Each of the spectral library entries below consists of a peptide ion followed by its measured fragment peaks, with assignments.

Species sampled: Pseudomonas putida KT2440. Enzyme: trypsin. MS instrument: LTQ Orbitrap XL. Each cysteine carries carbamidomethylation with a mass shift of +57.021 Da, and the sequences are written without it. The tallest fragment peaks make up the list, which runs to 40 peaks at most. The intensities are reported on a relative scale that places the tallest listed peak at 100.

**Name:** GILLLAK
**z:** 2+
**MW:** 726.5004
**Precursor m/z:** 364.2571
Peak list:
• 67.507 (19.4)
• 70.066 (11.9)
• 72.081 (3.4)
• 84.081 (3.5) K-NH3 immonium
• 86.097 (100.0) L/I immonium
• 123.117 (1.6)
• 129.102 (9.1) y1-H2O
• 136.075 (5.7)
• 143.118 (96.9) a2
• 147.112 (14.0) y1
• 168.961 (15.0)
• 170.956 (6.0)
• 171.113 (17.6) b2
• 183.148 (10.9)
• 199.180 (8.9) int(IL-CO)
• 202.107 (3.7)
• 211.145 (1.5)
• 218.149 (20.0) y2
• 227.175 (13.5) int(IL)
• 284.197 (1.6) b3
• 331.233 (19.4) y3
• 340.260 (3.7) int(ILL)
• 444.317 (21.8) y4
• 557.400 (33.8) y5
END
Probability correct: 0.95

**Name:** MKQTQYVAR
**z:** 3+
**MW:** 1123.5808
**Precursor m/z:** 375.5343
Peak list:
• 84.045 (22.3) Q-NH3 immonium
• 84.081 (22.3) K-NH3 immonium
• 86.097 (8.2)
• 87.056 (19.6)
• 101.071 (8.9) Q immonium
• 104.053 (52.8) M immonium
• 110.071 (15.8)
• 129.102 (58.9)
• 136.076 (73.9) Y immonium
• 175.119 (37.2) y1
• 233.092 (8.1)
• 244.165 (100.0)
• 246.156 (43.1) y2
• 250.119 (55.7)
• 273.123 (15.0)
• 315.133 (13.8)
• 345.224 (50.8) y3
• 355.197 (62.4)
• 358.168 (24.7)
• 373.208 (15.5)
• 472.278 (40.5)
• 497.277 (3.5) y8 2+
• 508.287 (51.2) y4
END
Probability correct: 0.99